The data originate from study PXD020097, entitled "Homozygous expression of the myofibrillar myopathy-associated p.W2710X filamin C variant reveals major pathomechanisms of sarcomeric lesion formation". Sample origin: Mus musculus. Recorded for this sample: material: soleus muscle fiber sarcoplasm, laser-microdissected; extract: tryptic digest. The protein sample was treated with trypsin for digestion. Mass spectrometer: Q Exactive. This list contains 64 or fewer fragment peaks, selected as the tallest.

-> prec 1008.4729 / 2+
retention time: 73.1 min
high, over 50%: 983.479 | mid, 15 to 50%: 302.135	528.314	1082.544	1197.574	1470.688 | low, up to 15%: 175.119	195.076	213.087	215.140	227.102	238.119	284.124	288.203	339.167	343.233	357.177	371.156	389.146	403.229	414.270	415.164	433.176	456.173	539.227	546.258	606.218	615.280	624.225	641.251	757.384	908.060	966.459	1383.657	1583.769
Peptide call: ETAMLSWDVPENDGGAPVK (99%)
Modifications: none
Precursor mass error: +0.3 ppm
Matched intensity: 84%
Bonds covered: 11 of 18
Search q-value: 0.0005
Protein match: Titin (Ttn, A2ASS6)
Precursor neutral mass: 2014.931 Da
Order not fixed by the main ion series: E1-A3, P10-E11, N12-D13, P17-K19
Fragment ions: 213.087 (b2-H2O), 227.102 (internal PE), 284.124 (b3-H2O), 302.135 (b3), 343.233 (y3), 389.146 (internal SWD), 414.270 (y4), 415.164 (b4-H2O), 433.176 (b4), 456.173 (internal PEND), 528.314 (y6), 546.258 (b5), 615.280 (b6-H2O), 757.384 (y8), 966.459 (y10-NH3), 983.479 (y10), 1082.544 (y11), 1197.574 (y12), 1383.657 (y13), 1470.688 (y14), 1583.769 (y15)